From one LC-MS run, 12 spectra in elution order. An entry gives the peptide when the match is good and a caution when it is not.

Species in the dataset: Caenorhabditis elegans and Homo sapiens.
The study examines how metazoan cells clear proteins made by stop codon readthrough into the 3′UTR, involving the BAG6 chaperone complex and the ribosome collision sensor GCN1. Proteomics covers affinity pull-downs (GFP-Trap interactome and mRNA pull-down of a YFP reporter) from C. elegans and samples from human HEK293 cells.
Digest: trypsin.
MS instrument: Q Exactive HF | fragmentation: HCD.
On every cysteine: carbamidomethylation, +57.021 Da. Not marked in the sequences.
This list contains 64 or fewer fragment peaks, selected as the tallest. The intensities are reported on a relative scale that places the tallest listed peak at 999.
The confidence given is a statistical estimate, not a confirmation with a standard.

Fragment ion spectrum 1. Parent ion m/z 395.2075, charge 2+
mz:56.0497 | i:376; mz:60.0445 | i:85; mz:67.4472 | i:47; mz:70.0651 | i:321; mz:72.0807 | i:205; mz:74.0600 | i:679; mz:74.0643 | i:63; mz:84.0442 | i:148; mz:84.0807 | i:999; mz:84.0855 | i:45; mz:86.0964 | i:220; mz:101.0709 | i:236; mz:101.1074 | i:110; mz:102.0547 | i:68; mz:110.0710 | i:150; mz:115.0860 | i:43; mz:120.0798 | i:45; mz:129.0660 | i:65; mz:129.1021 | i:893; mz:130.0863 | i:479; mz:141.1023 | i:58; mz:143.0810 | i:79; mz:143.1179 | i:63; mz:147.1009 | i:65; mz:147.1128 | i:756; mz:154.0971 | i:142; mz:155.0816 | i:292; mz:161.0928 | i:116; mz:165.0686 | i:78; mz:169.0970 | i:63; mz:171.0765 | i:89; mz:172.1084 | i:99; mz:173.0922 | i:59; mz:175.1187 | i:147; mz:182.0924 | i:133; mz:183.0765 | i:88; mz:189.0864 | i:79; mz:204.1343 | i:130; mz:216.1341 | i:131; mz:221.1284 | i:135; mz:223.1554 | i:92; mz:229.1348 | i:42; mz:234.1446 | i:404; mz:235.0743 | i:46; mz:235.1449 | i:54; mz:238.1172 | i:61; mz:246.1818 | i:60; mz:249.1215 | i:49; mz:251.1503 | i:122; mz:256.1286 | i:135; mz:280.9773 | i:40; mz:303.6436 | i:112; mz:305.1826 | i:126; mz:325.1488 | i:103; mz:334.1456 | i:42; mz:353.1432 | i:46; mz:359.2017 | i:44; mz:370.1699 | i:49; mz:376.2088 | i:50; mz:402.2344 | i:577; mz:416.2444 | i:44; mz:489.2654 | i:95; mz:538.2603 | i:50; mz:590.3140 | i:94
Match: QATSPASK
Match confidence: high, 99%
Cleavages seen: 6 of 7; Precursor neutral mass: 788.400 Da
Ions assigned: 84.0807 is K-NH3 immonium, 129.1021 is y1-H2O+, 147.1128 is y1+, 74.0600 is T immonium, 402.2344 is y4+, 130.0863 is y1-NH3+, 234.1446 is y2+, 70.0651 is P immonium, 101.0709 is a1+, 84.0442 is Q-NH3 immonium, 256.1286 is int SPA, 182.0924 is b2-H2O+, 216.1341 is y2-H2O+, 305.1826 is y3+, 101.1074 is K immonium, 172.1084 is a2+, 489.2654 is y5+, 590.3140 is y6+, 183.0765 is b2-NH3+, 60.0445 is S immonium, 238.1172 is int SPA-H2O, 538.2603 is b6-H2O+, 370.1699 is b4-H2O+

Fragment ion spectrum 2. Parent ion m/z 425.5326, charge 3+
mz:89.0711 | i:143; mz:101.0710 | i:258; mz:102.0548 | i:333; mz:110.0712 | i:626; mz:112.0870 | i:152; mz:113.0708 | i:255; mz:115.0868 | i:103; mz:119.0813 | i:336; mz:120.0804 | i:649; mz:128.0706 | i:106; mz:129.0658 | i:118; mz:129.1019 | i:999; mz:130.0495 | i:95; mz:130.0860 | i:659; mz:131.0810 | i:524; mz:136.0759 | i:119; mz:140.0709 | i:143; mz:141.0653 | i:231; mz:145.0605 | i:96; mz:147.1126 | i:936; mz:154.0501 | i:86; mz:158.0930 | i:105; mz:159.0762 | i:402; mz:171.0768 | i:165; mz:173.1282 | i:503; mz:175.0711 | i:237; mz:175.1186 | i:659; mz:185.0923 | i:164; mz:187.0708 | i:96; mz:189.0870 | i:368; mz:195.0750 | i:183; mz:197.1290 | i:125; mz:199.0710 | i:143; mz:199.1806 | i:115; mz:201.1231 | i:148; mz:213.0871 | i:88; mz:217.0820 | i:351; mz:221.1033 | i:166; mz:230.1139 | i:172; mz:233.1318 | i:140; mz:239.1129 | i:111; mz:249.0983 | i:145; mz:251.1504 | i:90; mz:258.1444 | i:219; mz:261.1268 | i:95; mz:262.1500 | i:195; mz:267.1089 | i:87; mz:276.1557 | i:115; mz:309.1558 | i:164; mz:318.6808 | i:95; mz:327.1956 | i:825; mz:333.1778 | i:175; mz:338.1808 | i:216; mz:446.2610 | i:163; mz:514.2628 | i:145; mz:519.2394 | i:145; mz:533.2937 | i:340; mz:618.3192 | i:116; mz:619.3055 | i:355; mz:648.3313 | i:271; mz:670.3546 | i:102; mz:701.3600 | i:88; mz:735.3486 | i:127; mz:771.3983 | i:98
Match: ASETDTHSIGEK
Match confidence: high, 99%
Cleavages seen: 8 of 11; Species: Homo sapiens; Precursor neutral mass: 1273.576 Da
Ions assigned: 129.1019 is y1-H2O+, 147.1126 is y1+, 130.0860 is y1-NH3+, 110.0712 is H immonium, 131.0810 is a2+, 159.0762 is b2+, 533.2937 is y5+, 102.0548 is E immonium, 141.0653 is b2-H2O+, 258.1444 is y2-H2O+, 338.1808 is int HSI, 333.1778 is y3+, 446.2610 is y4+, 276.1557 is y2+, 670.3546 is y6+, 771.3983 is y7+

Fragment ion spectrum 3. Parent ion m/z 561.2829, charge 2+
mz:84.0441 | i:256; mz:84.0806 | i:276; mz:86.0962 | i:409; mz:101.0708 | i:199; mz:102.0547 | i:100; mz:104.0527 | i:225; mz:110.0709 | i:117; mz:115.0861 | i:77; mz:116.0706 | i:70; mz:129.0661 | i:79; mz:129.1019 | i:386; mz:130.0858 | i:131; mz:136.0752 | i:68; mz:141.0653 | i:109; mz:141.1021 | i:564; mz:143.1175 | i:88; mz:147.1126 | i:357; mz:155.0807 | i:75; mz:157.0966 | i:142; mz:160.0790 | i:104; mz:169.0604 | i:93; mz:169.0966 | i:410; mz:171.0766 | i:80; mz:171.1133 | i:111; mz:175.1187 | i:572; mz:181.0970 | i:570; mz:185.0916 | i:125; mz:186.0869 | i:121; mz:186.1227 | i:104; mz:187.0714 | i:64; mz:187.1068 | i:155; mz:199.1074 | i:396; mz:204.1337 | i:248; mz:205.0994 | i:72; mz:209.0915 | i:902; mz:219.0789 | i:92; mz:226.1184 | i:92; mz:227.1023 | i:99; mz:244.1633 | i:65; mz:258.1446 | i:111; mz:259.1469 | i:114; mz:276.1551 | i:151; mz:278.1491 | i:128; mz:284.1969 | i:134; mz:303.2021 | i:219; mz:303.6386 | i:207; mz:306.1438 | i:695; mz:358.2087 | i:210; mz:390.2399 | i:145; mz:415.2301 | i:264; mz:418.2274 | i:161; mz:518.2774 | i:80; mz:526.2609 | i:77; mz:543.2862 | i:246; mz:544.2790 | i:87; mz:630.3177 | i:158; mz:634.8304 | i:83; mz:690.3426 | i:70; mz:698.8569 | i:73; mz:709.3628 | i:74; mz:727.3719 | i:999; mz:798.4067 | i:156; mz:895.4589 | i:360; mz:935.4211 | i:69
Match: EPPAPSQGPGGK
Match confidence: high, 99%
Cleavages seen: 9 of 11; Species: Homo sapiens; Precursor neutral mass: 1120.551 Da
Ions assigned: 727.3719 is y8+, 209.0915 is b2-H2O+, 306.1438 is b3-H2O+, 141.1021 is int PA-CO, 169.0966 is int PA, 199.1074 is a2+, 129.1019 is y1-H2O+, 895.4589 is y10+, 147.1126 is y1+, 84.0806 is K-NH3 immonium, 415.2301 is y5+, 84.0441 is E-H2O immonium, 204.1337 is y2+, 543.2862 is y6+, 358.2087 is y4+, 101.0708 is Q immonium, 630.3177 is y7+, 798.4067 is y9+, 187.1068 is y2-NH3+, 157.0966 is int PS-CO, 130.0858 is y1-NH3+, 185.0916 is int PS, 186.0869 is int QG, 186.1227 is y2-H2O+, 102.0547 is a1+, 227.1023 is b2+, 526.2609 is y6-NH3+, 155.0807 is int GP, 709.3628 is y8-H2O+

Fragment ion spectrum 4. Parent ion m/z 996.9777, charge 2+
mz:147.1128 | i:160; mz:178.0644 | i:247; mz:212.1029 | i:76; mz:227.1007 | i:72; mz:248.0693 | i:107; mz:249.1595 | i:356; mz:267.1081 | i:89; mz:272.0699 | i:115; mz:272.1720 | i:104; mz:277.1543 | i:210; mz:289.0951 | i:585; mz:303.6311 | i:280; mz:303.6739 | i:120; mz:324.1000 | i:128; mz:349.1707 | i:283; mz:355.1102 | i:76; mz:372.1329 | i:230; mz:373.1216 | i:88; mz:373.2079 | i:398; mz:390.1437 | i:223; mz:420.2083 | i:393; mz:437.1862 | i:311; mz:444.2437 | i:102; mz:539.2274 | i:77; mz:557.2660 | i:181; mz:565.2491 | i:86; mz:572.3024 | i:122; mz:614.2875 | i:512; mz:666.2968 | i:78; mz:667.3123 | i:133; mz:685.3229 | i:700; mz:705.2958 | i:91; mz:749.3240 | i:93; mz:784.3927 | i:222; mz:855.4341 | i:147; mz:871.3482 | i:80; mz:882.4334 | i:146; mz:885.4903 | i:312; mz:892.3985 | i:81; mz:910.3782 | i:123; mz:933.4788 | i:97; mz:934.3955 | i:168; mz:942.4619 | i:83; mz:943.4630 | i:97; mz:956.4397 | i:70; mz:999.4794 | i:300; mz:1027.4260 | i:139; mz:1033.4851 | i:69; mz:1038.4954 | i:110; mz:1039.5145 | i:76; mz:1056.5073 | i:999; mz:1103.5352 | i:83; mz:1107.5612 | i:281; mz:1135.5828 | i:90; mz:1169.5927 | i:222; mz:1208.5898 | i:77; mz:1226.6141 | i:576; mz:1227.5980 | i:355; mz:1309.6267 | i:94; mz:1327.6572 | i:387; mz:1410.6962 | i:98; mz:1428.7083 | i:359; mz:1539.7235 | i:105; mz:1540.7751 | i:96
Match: LYCQTTGLGGSAVAGHASDK
Match confidence: high, 99%
Cleavages seen: 17 of 19; Species: Homo sapiens; Precursor neutral mass: 1991.941 Da
Ions assigned: 1056.5073 is y12+, 685.3229 is y7+, 289.0951 is int CQ, 1226.6141 is y14+, 614.2875 is y6+, 420.2083 is y4+, 1327.6572 is y15+, 1428.7083 is y16+, 249.1595 is a2+, 437.1862 is b3+, 999.4794 is y11+, 349.1707 is y3+, 372.1329 is int CQT-H2O, 390.1437 is int CQT, 1169.5927 is y13+, 784.3927 is y8+, 277.1543 is b2+, 557.2660 is y5+, 147.1128 is y1+, 855.4341 is y9+, 667.3123 is y7-H2O+, 324.1000 is int YC, 1038.4954 is y12-H2O+, 1539.7235 is y17-NH3+, 1410.6962 is y16-H2O+, 943.4630 is y10+ iso1, 749.3240 is b6-H2O+, 565.2491 is b4+, 942.4619 is y10+, 666.2968 is b5+, 1208.5898 is y14-H2O+, 1033.4851 is b10-H2O+
Probably co-isolated: EHASCGQTGVENM(ox)QNTQAM(ox)ELAGAAPEK (3+), giving 267.1081 is b2+, 373.2079 is y3+, 444.2437 is y4+, 572.3024 is y6+, 1027.4260 is b10+, 1103.5352 is y11+

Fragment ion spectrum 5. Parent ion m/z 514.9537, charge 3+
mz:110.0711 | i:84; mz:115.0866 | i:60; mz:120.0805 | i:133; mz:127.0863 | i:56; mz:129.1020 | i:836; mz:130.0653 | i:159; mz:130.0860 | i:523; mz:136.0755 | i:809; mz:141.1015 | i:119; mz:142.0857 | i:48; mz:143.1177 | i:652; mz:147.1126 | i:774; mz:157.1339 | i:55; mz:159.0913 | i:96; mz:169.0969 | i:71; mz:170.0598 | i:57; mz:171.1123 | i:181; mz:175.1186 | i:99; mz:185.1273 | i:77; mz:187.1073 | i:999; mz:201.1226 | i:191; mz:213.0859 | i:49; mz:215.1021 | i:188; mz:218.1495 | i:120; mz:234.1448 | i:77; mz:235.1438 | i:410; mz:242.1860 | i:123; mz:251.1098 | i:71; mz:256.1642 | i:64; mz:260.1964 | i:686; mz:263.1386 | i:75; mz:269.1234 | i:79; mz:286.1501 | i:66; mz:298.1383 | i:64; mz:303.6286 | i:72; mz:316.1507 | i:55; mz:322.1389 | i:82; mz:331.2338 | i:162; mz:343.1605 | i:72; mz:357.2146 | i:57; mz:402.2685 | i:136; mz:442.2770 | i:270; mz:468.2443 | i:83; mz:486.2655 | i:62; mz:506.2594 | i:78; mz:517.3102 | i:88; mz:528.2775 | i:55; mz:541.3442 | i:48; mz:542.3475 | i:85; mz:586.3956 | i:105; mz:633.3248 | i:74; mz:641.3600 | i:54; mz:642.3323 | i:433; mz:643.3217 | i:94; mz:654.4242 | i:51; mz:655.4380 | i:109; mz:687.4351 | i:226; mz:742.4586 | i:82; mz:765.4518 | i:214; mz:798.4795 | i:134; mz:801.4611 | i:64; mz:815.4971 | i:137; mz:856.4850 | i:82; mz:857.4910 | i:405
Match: ERELIERLEDLK
Match confidence: fairly high, 90%
Cleavages seen: 5 of 11; Species: Homo sapiens; Precursor neutral mass: 1541.839 Da
Ions assigned: 129.1020 is y1-H2O+, 147.1126 is y1+, 260.1964 is y2+, 130.0860 is y1-NH3+, 642.3323 is b10++, 242.1860 is y2-H2O+, 269.1234 is b2-NH3+, 633.3248 is b10-H2O++, 286.1501 is b2+, 357.2146 is y3-H2O+, 528.2775 is b4+, 641.3600 is b5+
Probably co-isolated: DVQTALALAK (2+), giving 215.1021 is b2+, 218.1495 is y2+, 331.2338 is y3+, 343.1605 is b3+, 402.2685 is y4+, 586.3956 is y6+, 687.4351 is y7+, 815.4971 is y8+

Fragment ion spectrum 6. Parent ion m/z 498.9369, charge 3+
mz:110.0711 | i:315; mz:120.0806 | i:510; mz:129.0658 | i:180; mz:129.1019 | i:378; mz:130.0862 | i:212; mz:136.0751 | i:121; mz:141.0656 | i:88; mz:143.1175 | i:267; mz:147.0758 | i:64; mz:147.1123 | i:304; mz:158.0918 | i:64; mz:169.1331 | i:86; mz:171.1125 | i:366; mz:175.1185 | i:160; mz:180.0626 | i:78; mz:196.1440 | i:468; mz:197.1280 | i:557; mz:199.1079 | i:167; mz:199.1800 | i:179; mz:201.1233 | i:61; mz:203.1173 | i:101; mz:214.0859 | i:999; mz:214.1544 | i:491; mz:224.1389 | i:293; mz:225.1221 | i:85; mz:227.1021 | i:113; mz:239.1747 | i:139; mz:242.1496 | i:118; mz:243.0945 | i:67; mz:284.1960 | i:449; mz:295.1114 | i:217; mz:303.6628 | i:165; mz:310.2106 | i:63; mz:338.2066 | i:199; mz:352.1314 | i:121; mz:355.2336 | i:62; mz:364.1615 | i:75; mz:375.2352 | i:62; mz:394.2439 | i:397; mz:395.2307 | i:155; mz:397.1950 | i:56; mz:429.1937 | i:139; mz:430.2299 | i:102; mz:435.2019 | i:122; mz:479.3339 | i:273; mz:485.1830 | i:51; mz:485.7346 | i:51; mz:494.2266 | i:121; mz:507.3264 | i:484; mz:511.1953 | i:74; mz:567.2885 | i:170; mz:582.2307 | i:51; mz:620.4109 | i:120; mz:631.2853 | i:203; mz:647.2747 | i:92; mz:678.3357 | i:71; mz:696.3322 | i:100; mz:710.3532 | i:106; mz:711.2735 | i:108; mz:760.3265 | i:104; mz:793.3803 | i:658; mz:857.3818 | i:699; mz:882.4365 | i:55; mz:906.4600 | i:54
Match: QLLGLLPEHM(ox)AEK
Match confidence: high, 99%
Cleavages seen: 8 of 12; Species: Homo sapiens; Precursor neutral mass: 1493.789 Da
Ions assigned: 857.3818 is y7+, 793.3803 is y7-CH4SO+, 214.1544 is a2+, 507.3264 is b5-H2O+, 284.1960 is int LLG, 394.2439 is b4-H2O+, 129.1019 is y1-H2O+, 110.0711 is H immonium, 147.1123 is y1+, 224.1389 is b2-H2O+, 130.0862 is y1-NH3+, 631.2853 is y5+, 338.2066 is b3-NH3+, 567.2885 is y5-CH4SO+, 395.2307 is b4-NH3+, 429.1937 is y7++, 494.2266 is y4+, 620.4109 is b6-H2O+, 242.1496 is b2+, 711.2735 is int PEHM(ox)AE, 760.3265 is y6+, 430.2299 is y4-CH4SO+, 696.3322 is y6-CH4SO+, 225.1221 is b2-NH3+, 364.1615 is int PEH, 511.1953 is int PEHM(ox), 355.2336 is b3+, 397.1950 is y7-CH4SO++, 906.4600 is y8-CH4SO+, 485.1830 is int EHM(ox)A, 485.7346 is y8++, 582.2307 is int PEHM(ox)A

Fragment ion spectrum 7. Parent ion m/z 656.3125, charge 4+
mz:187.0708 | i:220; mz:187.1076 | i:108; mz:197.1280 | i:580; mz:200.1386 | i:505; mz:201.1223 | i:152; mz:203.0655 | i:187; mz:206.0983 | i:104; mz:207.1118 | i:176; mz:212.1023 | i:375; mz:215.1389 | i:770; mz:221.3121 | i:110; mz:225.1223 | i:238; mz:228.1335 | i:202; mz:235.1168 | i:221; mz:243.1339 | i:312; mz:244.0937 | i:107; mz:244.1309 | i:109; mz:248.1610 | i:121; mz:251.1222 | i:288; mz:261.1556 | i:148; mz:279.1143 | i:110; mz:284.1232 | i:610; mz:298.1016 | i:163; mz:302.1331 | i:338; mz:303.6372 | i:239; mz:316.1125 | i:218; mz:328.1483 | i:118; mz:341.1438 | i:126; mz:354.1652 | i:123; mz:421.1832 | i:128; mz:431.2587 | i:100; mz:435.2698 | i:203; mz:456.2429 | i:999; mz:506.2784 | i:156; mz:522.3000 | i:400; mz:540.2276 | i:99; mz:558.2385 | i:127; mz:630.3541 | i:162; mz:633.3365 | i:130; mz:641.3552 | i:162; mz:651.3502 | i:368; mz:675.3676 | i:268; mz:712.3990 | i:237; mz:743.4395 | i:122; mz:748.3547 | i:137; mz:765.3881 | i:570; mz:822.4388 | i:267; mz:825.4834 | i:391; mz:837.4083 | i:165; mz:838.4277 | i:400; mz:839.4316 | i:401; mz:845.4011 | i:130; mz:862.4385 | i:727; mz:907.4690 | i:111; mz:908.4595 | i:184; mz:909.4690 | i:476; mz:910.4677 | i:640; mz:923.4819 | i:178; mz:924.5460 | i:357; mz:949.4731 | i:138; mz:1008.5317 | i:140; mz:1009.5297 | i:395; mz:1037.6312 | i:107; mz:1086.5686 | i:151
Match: DAPHSEGDM(ox)HLLSGPLSPNESFLR
Match confidence: fairly high, 90%
Cleavages seen: 10 of 23; Species: Homo sapiens; Precursor neutral mass: 2621.221 Da
Ions assigned: 862.4385 is y7+, 284.1232 is b3+, 765.3881 is y6+, 522.3000 is y4+, 651.3502 is y5+, 187.0708 is b2+, 435.2698 is y3+, 949.4731 is y8+, 748.3547 is y6-NH3+, 633.3365 is y5-H2O+, 421.1832 is b4+, 341.1438 is int PNE, 907.4690 is y16++

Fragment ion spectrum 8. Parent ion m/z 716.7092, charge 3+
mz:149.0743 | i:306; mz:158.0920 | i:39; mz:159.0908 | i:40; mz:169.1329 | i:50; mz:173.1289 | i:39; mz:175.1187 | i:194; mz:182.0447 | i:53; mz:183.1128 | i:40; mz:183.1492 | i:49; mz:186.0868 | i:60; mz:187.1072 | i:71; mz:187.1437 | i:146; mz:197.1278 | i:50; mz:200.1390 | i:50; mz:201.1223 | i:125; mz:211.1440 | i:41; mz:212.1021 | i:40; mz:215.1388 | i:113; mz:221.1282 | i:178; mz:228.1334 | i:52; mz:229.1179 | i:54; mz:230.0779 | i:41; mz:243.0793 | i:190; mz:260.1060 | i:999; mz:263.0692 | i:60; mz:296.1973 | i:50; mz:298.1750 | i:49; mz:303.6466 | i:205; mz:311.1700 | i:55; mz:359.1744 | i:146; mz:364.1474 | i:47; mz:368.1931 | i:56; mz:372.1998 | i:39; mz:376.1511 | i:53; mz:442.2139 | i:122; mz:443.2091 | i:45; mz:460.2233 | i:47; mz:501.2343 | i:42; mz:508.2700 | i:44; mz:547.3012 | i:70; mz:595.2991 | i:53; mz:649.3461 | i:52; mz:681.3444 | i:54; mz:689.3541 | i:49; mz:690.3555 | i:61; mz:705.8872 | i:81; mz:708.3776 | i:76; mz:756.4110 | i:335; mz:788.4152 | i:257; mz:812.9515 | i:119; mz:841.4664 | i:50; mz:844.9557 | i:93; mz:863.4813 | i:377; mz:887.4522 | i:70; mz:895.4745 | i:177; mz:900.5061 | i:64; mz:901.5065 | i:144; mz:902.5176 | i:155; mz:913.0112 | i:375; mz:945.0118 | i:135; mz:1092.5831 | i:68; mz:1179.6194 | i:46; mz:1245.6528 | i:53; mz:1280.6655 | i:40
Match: MQVTITLTSPIIREENM(ox)R
Match confidence: fairly high, 90%
Cleavages seen: 6 of 17; Species: Homo sapiens; Precursor neutral mass: 2147.106 Da
Ions assigned: 260.1060 is b2+, 863.4813 is y15-CH4SO++, 913.0112 is y16-CH4SO++, 756.4110 is y13-CH4SO++, 788.4152 is y13++, 175.1187 is y1+, 243.0793 is b2-NH3+, 895.4745 is y15++, 359.1744 is b3+, 945.0118 is y16++, 442.2139 is b4-H2O+, 812.9515 is y14-CH4SO++, 844.9557 is y14++, 681.3444 is y11++, 649.3461 is y11-CH4SO++, 298.1750 is int SPI, 460.2233 is b4+, 372.1998 is y3-CH4SO+, 158.0920 is y1-NH3+

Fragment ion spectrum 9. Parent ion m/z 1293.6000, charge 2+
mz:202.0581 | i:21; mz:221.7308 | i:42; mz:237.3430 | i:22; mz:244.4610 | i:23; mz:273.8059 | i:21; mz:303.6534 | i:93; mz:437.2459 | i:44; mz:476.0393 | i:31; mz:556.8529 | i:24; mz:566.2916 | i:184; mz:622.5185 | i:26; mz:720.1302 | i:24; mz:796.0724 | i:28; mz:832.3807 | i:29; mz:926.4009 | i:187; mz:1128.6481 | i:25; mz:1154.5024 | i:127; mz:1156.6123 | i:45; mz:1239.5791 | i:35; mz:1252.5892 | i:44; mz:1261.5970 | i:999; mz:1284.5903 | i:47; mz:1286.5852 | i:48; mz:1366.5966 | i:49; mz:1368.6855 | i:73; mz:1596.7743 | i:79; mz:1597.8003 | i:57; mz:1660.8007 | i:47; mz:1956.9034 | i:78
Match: AAGLATM(ox)ISTMRPDIDNMDEYVR
Match confidence: very low, 35%
Not ruled out: AAGLATMISTM(ox)RPDIDNMDEYVR [very low, 25%]
The doubt is over which residue is modified.
Precursor neutral mass: 2585.185 Da
Ions assigned (best match): 1261.5970 is prec-CH4SO++, 926.4009 is y7+, 566.2916 is y4+, 1154.5024 is y9+, 1956.9034 is b19-CH4SO+, 1368.6855 is b14-CH4SO+, 1366.5966 is y11+, 1284.5903 is prec-H2O++, 1660.8007 is b16+, 1156.6123 is b12-CH4SO+, 437.2459 is y3+

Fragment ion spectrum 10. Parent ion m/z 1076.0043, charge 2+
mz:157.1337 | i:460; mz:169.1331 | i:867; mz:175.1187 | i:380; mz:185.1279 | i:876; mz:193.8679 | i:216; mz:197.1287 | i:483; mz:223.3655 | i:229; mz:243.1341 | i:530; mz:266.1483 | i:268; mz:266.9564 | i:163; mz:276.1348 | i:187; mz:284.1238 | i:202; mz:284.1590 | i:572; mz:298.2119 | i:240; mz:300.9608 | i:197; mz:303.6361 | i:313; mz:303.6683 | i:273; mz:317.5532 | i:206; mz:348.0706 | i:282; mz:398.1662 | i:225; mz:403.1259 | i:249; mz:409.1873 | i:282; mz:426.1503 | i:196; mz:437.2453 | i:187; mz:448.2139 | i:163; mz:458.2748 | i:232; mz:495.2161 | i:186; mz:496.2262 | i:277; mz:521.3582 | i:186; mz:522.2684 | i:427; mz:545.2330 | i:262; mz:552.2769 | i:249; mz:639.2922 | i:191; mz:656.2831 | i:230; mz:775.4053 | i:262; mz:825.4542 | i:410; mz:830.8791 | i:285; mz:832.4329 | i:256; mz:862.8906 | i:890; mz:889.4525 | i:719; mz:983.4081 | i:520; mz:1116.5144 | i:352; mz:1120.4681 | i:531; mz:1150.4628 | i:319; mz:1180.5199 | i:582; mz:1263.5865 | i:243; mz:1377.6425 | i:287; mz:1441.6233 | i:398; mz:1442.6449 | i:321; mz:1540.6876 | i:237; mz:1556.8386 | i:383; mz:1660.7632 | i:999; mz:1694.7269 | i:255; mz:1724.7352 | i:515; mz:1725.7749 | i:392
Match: LALEPGENFCMGGPGVIM(ox)SR
Match confidence: high, 99%
Cleavages seen: 11 of 19; Species: Homo sapiens; Precursor neutral mass: 2149.994 Da
Ions assigned: 862.8906 is y16++, 185.1279 is b2+, 889.4525 is y9+, 1180.5199 is y11+, 1724.7352 is y16+, 157.1337 is a2+, 522.2684 is y4+, 825.4542 is y9-CH4SO+, 1441.6233 is y13+, 1725.7749 is b17-NH3+, 175.1187 is y1+, 1377.6425 is y13-CH4SO+, 830.8791 is y16-CH4SO++, 409.1873 is y3+, 545.2330 is int PGENF, 775.4053 is y7+, 832.4329 is y8+, 1263.5865 is y12-CH4SO+, 298.2119 is b3+, 398.1662 is int PGEN, 284.1238 is int EPG

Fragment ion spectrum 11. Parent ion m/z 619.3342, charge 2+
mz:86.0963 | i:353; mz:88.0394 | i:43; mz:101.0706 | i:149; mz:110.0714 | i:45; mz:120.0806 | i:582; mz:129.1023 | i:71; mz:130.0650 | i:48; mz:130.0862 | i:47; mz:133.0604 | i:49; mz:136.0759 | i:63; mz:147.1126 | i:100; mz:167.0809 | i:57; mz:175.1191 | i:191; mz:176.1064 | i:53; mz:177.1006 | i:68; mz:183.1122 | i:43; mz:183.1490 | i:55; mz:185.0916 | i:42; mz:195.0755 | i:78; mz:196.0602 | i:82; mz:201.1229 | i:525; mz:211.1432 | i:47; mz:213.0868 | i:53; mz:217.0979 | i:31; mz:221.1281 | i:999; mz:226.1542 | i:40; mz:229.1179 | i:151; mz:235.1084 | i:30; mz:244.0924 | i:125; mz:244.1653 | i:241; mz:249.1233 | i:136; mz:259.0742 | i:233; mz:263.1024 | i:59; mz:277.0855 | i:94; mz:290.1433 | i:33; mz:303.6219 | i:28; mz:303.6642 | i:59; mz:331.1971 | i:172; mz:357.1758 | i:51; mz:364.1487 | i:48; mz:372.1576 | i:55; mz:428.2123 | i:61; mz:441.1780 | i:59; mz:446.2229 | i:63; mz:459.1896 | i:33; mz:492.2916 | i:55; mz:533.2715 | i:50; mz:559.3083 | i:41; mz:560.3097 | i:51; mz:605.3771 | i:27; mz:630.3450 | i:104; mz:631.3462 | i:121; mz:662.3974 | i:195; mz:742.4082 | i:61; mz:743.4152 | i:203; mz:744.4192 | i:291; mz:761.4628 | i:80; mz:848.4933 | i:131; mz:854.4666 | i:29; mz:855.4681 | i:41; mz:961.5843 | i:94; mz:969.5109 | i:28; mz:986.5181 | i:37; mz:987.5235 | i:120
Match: EM(ox)LSVGLGFLR
Match confidence: high, 99%
Cleavages seen: 7 of 10; Species: Homo sapiens; Precursor neutral mass: 1236.654 Da
Ions assigned: 120.0806 is F immonium, 86.0963 is L/I immonium, 259.0742 is b2-H2O+, 662.3974 is y6+, 175.1191 is y1+, 848.4933 is y8+, 277.0855 is b2+, 961.5843 is y9+, 761.4628 is y7+, 492.2916 is y4+, 372.1576 is b3-H2O+, 213.0868 is b2-CH4SO+, 459.1896 is b4-H2O+, 605.3771 is y5+

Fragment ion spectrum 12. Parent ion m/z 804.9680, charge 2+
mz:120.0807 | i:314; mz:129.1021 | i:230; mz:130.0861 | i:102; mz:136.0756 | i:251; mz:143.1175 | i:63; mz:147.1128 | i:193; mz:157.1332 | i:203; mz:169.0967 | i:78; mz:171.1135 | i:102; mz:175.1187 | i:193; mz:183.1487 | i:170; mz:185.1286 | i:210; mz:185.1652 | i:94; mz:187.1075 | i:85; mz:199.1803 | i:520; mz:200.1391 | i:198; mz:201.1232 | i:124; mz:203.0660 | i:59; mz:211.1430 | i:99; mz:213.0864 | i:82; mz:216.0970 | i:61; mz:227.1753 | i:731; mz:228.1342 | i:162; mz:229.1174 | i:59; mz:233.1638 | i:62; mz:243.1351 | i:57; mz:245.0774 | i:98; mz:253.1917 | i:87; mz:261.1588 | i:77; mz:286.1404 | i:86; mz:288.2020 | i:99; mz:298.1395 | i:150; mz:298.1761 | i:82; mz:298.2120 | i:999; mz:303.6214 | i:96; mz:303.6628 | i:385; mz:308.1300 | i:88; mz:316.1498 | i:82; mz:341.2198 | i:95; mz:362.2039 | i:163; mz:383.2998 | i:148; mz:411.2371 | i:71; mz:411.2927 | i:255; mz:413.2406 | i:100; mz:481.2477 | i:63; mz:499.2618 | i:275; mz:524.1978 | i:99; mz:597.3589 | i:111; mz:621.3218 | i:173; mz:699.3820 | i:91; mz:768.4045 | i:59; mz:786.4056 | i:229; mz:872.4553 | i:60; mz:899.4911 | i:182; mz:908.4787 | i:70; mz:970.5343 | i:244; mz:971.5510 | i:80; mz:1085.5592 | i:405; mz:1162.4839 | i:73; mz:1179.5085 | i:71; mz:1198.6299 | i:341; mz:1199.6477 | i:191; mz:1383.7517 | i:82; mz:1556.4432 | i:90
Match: ILALLDALSTVHSQK
Match confidence: high, 99%
Cleavages seen: 11 of 14; Species: Homo sapiens; Precursor neutral mass: 1607.921 Da
Ions assigned: 298.2120 is b3+, 227.1753 is b2+, 199.1803 is a2+, 1085.5592 is y10+, 1198.6299 is y11+, 499.2618 is y4+, 411.2927 is b4+, 970.5343 is y9+, 129.1021 is y1-H2O+, 786.4056 is y7+, 185.1286 is int LA, 157.1332 is int LA-CO, 147.1128 is y1+, 899.4911 is y8+, 362.2039 is y3+, 383.2998 is a4+, 201.1232 is int LS, 130.0861 is y1-NH3+, 413.2406 is int ALLD, 699.3820 is y6+, 481.2477 is y4-H2O+, 216.0970 is int SQ, 768.4045 is y7-H2O+, 229.1174 is int LD